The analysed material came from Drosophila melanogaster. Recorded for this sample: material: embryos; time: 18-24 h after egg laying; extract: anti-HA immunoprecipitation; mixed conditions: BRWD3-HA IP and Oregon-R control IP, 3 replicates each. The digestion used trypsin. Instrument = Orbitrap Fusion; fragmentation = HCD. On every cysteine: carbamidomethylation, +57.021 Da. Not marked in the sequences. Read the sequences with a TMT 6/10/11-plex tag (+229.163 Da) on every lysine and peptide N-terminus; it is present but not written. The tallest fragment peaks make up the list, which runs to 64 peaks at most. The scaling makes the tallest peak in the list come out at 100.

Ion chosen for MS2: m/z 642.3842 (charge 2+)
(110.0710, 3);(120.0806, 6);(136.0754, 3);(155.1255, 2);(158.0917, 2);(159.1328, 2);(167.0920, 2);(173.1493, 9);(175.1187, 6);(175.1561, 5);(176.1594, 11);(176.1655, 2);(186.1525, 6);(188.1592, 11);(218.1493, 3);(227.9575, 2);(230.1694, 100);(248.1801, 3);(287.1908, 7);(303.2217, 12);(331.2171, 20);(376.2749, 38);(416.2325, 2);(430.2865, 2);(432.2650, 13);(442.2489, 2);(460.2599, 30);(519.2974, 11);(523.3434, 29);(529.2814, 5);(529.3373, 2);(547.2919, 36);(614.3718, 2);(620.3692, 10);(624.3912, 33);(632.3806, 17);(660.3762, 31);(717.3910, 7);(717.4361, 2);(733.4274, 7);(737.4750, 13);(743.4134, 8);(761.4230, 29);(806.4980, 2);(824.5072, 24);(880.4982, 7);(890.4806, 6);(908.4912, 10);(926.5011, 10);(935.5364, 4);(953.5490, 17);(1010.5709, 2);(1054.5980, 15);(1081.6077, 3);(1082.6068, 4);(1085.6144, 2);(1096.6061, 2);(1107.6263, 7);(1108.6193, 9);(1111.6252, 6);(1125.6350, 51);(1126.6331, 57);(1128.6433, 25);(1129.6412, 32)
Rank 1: TESLTFK
Match confidence: very strong
Modifications: only the fixed ones; Elemental formula: C53[13C]8H100N10[15N]2O17; Monoisotopic mass: 1282.7538 Da; Cleavages seen: 6 of 6; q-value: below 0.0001; Taxon: Drosophila melanogaster
Peak assignments:
(110.0710, 3) [none];(120.0806, 6) [immonium F];(136.0754, 3) [none];(155.1255, 2) [none];(158.0917, 2) [none];(159.1328, 2) [none];(167.0920, 2) [none];(173.1493, 9) [none];(175.1187, 6) [none];(175.1561, 5) [none];(176.1594, 11) [none];(176.1655, 2) [none];(186.1525, 6) [none];(188.1592, 11) [none];(218.1493, 3) [none];(227.9575, 2) [none];(230.1694, 100) [cleaved tag];(248.1801, 3) [none];(287.1908, 7) [none];(303.2217, 12) [a1];(331.2171, 20) [b1];(376.2749, 38) [y1];(416.2325, 2) [none];(430.2865, 2) [none];(432.2650, 13) [a2];(442.2489, 2) [b2-18];(460.2599, 30) [b2];(519.2974, 11) [a3];(523.3434, 29) [y2];(529.2814, 5) [b3-18];(529.3373, 2) [none];(547.2919, 36) [b3];(614.3718, 2) [none];(620.3692, 10) [none];(624.3912, 33) [y3];(632.3806, 17) [a4];(660.3762, 31) [b4];(717.3910, 7) [none];(717.4361, 2) [none];(733.4274, 7) [a5];(737.4750, 13) [y4];(743.4134, 8) [b5-18];(761.4230, 29) [b5];(806.4980, 2) [y5-18];(824.5072, 24) [y5];(880.4982, 7) [a6];(890.4806, 6) [b6-18];(908.4912, 10) [b6];(926.5011, 10) [none];(935.5364, 4) [y6-18];(953.5490, 17) [y6];(1010.5709, 2) [none];(1054.5980, 15) [none];(1081.6077, 3) [none];(1082.6068, 4) [none];(1085.6144, 2) [none];(1096.6061, 2) [none];(1107.6263, 7) [none];(1108.6193, 9) [none];(1111.6252, 6) [none];(1125.6350, 51) [none];(1126.6331, 57) [none];(1128.6433, 25) [none];(1129.6412, 32) [none]